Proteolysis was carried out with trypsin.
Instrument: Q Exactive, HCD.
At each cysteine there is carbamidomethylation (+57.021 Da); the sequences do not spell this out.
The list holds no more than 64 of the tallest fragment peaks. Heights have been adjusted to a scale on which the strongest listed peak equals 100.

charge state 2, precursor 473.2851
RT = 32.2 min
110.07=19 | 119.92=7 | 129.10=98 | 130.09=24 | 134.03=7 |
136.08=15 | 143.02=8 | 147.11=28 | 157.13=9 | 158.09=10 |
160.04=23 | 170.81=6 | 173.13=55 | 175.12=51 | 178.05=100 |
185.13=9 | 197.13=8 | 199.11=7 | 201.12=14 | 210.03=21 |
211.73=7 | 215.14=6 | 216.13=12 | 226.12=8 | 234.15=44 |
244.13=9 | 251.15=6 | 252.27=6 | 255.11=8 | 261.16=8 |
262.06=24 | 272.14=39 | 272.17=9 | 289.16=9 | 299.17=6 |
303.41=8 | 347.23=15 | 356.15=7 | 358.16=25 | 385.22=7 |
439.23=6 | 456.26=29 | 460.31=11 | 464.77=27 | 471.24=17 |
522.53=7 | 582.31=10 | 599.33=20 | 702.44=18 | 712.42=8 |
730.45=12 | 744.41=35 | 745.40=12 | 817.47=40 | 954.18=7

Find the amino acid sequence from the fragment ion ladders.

Taking the precursor at m/z 473.2851 with its charge of 2+, we get a neutral mass of 944.556 Da.

y ladder, read from the C-terminal end, beginning with water plus a proton (19.018):
y1 147.11: +128.09 = K
y2 234.15: +87.04 = S
y3 347.23: +113.08 = L/I
y4 460.31: +113.08 = L/I
y6 702.44: +242.13 = a mass that would fit E + L/I, or K + N
y7 817.47: +115.03 = D
Gap from the last y ion to MH+: 128.09 = K

b ions: N-terminus first, starting mass one proton (1.007):
b2 244.13: +243.12 = a mass that would fit D + K, or R + S
b? 599.33: +355.20 = a gap, left open
b? 712.42: +113.09 = L/I
MH+ - H2O - last b ion: 215.13 = a mass that would fit K + S

From these steps alone: KD[242.13]LLSK. Read L as L or I.

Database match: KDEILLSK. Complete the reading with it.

EI weighs 242.127, for the gap of 242.13.
Its calculated mass is 944.554 Da, and the precursor gives 944.556.

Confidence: 99%
Fragment matches:
* 147.11 = y1 +K
* 234.15 = y2 +S
* 347.23 = y3 +L
* 460.31 = y4 +L
* 702.44 = y6 +EI
* 817.47 = y7 +D
* 244.13 = b2 +KD
* 599.33 = b5 +EIL
* 712.42 = b6 +L
* 129.10 = y1-H2O
* 130.09 = y1-NH3
* 226.12 = b2-H2O
* 356.15 = b3-NH3
* 582.31 = b5-NH3
* 216.13 = a2
* 464.77 = prec-NH3²⁺
* 358.16 = internal-DEI
* 471.24 = internal-DEIL